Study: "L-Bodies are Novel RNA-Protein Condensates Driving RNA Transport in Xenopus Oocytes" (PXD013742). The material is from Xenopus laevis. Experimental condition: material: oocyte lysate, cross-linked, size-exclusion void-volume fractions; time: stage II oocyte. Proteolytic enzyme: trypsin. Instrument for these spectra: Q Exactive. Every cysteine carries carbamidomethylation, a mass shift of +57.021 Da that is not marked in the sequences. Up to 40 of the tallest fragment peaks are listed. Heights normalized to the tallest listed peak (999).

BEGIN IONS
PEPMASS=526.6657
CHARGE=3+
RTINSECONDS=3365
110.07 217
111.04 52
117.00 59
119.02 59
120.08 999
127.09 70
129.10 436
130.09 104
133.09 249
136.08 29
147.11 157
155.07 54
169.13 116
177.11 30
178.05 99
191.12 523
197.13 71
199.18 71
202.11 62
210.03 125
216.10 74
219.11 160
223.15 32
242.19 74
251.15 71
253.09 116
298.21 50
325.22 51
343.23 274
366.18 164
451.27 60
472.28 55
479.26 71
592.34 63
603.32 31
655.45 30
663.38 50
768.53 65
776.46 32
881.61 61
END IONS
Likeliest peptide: AFLLDHLLALKPVK (prob. 90%)
PTMs: none; Calculated monoisotopic mass: 1576.9705 Da; Error: +3.0 ppm; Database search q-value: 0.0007; Neutral mass: 1576.975 Da; Order taken from the database: A1-F2, L3-H6, A9-K11, P12-V13
Annotation:
imm H 110.07
imm F 120.08
y(1)-18 129.10
y(1)-17 130.09
y(1) 147.11
PV-28 internal 169.13
a(2) 191.12
PV internal 197.13
b(2) 219.11
HL-28 internal 223.15
LK internal 242.19
HL internal 251.15
DH internal 253.09
LLA internal 298.21
y(3)-18 325.22
y(3) 343.23
LDH internal 366.18
LLDH internal 479.26
y(6) 655.45
y(7) 768.53
y(8) 881.61